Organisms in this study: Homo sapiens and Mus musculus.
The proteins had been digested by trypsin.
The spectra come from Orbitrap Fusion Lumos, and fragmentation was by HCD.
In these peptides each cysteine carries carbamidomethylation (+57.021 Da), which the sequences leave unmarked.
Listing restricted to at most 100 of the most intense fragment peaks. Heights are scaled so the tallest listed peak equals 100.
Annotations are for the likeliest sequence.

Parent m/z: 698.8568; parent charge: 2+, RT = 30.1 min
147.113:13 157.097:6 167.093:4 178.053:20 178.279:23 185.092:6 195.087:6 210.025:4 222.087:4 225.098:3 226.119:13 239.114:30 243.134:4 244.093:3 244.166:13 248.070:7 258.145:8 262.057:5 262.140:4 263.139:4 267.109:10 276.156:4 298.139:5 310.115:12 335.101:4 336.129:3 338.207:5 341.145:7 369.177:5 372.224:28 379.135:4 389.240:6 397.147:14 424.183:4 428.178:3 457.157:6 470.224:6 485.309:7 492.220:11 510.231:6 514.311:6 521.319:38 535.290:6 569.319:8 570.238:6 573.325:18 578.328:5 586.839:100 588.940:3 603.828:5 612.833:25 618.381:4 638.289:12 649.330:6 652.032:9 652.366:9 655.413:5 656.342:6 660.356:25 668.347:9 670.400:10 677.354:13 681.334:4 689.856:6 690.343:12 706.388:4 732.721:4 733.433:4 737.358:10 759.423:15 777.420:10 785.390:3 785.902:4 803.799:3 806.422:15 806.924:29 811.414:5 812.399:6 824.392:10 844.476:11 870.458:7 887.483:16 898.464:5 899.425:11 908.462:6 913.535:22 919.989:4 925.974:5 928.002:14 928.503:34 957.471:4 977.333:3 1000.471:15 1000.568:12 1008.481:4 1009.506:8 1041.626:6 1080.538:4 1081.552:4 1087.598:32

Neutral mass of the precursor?
1395.699 Da, from (m/z − 1.00728) × 2.

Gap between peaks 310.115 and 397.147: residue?
Gap 87.032: serine (S), residue mass 87.032.

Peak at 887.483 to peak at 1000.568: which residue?
The observed gap, 113.085, agrees with the residue mass of leucine or isoleucine (L/I), 113.084.

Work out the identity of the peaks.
[(147.113, "y1"), (258.145, "y2-H2O"), (276.156, "y2"), (310.115, "b2"), (379.135, "b3-H2O"), (389.240, "y3"), (397.147, "b3"), (492.220, "b4-H2O"), (510.231, "b4"), (573.325, "y5"), (603.828, "y11-H2O++"), (612.833, "y11++"), (638.289, "b5"), (660.356, "y6"), (689.856, "precursor-H2O++"), (690.343, "precursor-NH3++"), (737.358, "b6"), (759.423, "y7"), (824.392, "b7"), (870.458, "y8-NH3"), (887.483, "y8"), (1000.568, "y9"), (1008.481, "b9"), (1087.598, "y10")]

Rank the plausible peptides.
* (carb)-EHSLQVSPSLEK 90%

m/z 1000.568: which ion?
For m/z 1000.568, the assignment is y9: the last 9 residues (LQVSPSLEK), charge 1+.